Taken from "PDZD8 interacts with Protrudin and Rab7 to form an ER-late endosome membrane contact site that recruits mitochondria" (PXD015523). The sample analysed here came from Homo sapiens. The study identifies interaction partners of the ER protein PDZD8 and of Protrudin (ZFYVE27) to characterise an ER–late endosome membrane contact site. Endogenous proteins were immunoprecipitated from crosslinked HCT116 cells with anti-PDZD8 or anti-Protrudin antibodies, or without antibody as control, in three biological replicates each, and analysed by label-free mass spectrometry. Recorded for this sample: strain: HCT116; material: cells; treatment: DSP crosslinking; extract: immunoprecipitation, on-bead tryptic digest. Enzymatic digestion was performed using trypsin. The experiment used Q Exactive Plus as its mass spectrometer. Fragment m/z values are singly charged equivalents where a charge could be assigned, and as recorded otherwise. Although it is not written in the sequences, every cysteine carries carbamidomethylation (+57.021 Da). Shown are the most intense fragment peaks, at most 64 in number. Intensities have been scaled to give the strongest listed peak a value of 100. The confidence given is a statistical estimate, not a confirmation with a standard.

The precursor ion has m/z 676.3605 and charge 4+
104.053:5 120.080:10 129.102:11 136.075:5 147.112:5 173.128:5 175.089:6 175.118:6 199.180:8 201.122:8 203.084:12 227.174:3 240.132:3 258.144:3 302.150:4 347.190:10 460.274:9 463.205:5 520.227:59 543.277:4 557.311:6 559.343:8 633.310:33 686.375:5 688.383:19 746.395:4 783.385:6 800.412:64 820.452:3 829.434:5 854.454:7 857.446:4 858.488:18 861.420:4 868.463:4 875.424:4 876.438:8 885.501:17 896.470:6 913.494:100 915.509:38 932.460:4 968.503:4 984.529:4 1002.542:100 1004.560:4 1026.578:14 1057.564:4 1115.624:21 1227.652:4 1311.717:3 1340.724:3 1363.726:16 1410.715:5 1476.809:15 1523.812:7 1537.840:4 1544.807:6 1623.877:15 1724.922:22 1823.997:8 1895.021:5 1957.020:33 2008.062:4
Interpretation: EKVTVMSTINPTKDLLADLIGCQR
ID confidence: 99%
Modifications: only the fixed ones
Formula: C115H200N32O38S2
Theoretical neutral mass: 2701.4143 Da
Precursor mass error: -0.5 ppm
Share of listed intensity explained: 23%
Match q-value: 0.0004
Protein's organism: Homo sapiens
Measured neutral mass: 2701.413 Da
Interpreted peaks:
104.053 5 imm(M)
120.080 10 n/a
129.102 11 n/a
136.075 5 n/a
147.112 5 n/a
173.128 5 n/a
175.089 6 n/a
175.118 6 y1
199.180 8 n/a
201.122 8 n/a
203.084 12 n/a
227.174 3 n/a
240.132 3 b2-H2O
258.144 3 b2
302.150 4 n/a
347.190 10 n/a
460.274 9 n/a
463.205 5 y3
520.227 59 y4
543.277 4 b10-H2O 2+
557.311 6 n/a
559.343 8 n/a
633.310 33 y5
686.375 5 n/a
688.383 19 n/a
746.395 4 y6
783.385 6 n/a
800.412 64 n/a
820.452 3 n/a
829.434 5 b15 2+
854.454 7 n/a
857.446 4 y15 2+
858.488 18 n/a
861.420 4 y7
868.463 4 n/a
875.424 4 n/a
876.438 8 b8
885.501 17 n/a
896.470 6 n/a
913.494 100 n/a
915.509 38 n/a
932.460 4 y8
968.503 4 n/a
984.529 4 n/a
1002.542 100 n/a
1004.560 4 n/a
1026.578 14 n/a
1057.564 4 n/a
1115.624 21 n/a
1227.652 4 n/a
1311.717 3 n/a
1340.724 3 n/a
1363.726 16 n/a
1410.715 5 n/a
1476.809 15 n/a
1523.812 7 n/a
1537.840 4 n/a
1544.807 6 b14
1623.877 15 n/a
1724.922 22 n/a
1823.997 8 b17-H2O
1895.021 5 n/a
1957.020 33 b18
2008.062 4 n/a